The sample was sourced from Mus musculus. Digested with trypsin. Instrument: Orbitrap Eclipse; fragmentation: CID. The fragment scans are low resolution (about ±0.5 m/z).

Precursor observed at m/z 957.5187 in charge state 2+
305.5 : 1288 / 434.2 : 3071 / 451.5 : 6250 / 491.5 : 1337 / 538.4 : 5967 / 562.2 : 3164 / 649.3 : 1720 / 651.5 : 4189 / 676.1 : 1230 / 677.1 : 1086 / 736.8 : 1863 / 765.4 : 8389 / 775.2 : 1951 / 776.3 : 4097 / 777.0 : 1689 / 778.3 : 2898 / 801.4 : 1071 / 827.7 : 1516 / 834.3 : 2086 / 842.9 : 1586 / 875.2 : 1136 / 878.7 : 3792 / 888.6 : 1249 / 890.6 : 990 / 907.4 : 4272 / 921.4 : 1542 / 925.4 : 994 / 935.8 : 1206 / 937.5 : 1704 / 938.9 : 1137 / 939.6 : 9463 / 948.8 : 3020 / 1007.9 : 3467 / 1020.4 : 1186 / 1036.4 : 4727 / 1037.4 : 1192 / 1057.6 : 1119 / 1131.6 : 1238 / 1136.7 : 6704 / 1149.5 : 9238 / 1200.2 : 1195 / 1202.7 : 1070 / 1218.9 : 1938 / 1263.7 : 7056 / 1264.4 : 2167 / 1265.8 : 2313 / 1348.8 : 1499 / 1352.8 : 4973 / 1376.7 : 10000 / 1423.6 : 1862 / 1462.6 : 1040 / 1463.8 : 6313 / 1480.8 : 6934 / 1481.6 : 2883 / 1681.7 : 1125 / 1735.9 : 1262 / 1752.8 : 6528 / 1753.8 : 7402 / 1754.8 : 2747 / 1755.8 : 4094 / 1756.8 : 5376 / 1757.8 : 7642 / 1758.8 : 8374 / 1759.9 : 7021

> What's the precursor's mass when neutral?
1913.023 Da, i.e. (m/z − 1.00728) × 2.

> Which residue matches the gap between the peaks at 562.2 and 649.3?
The residue matching the gap of 87.1 is serine (S), residue mass 87.0.

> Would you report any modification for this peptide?
Yes. Modification entry: a TMTpro tag on the N-terminus and a TMTpro tag on K12.

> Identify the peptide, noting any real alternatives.
(tmtpro)-EGASEEEINLSK(tmtpro)
ID confidence: 99%

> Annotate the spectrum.
- 451.5: y1
- 538.4: y2
- 651.5: y3
- 765.4: y4
- 878.7: y5
- 1007.9: y6
- 1136.7: y7
- 1265.8: y8
- 1352.8: y9
- 1423.6: y10
- 1480.8: y11
- 434.2: b1
- 491.5: b2
- 562.2: b3
- 649.3: b4
- 778.3: b5
- 907.4: b6
- 1036.4: b7
- 1149.5: b8
- 1263.7: b9
- 1376.7: b10
- 1463.8: b11
- 1131.6: b8-H2O
- 1348.8: a10
- 948.8: prec-H2O²⁺
- 1037.4: b7 M+1
- 1481.6: y11 M+1

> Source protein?
Liver carboxylesterase 1 (Ces1, Q8VCC2), residues 481 to 492; number of other genes with the same peptide: 1.